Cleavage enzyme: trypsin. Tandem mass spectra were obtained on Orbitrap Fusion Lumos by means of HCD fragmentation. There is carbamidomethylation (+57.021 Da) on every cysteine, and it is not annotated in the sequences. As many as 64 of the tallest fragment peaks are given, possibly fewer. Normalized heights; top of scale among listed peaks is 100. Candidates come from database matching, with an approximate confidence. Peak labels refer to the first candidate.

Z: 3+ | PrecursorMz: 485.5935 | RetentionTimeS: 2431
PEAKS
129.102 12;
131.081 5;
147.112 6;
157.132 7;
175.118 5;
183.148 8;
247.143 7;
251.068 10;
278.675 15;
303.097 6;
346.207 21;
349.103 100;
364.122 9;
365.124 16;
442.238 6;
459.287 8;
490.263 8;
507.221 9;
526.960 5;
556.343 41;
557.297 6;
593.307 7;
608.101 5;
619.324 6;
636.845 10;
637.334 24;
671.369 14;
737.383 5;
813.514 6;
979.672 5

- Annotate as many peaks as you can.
  147.11  y1
346.21  y3
459.29  y4
556.34  y5
278.68  y5(2+)
671.37  y6
490.26  b4
637.33  b5
129.10  y1-H2O
619.32  b5-H2O
507.22  int. PFFD

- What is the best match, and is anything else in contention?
  * KTYPFFDPIAQK (near certain, 99%)